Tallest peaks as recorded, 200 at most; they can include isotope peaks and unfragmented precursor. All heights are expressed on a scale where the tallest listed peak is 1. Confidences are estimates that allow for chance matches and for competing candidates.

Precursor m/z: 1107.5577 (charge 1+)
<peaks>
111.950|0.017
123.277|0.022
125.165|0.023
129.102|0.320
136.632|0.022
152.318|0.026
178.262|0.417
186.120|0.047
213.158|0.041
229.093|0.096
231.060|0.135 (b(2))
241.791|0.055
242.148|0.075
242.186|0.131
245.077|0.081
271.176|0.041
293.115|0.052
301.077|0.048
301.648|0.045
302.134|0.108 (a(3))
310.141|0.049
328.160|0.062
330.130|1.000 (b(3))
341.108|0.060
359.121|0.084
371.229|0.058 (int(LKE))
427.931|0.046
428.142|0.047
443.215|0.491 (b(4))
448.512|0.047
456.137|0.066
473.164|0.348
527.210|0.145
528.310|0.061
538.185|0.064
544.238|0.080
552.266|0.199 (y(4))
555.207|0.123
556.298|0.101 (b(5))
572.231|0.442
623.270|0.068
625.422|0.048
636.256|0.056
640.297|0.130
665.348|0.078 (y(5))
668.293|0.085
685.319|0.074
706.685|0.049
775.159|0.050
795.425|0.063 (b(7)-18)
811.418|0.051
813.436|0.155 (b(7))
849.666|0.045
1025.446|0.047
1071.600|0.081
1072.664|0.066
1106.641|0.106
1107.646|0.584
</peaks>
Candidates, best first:
1. DDVILKEEF | 98%
Modifications: none; Theoretical neutral mass: 1106.5496 Da; Precursor mass error: +0.8 ppm; Observed mass: 1106.550 Da

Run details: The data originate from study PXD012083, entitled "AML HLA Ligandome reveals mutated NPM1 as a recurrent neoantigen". Origin (species): Homo sapiens. The sample: clinical group: acute myeloid leukemia; extract: HLA-bound peptides (immunoprecipitation). Protease: none. The experiment used HCD for fragmentation.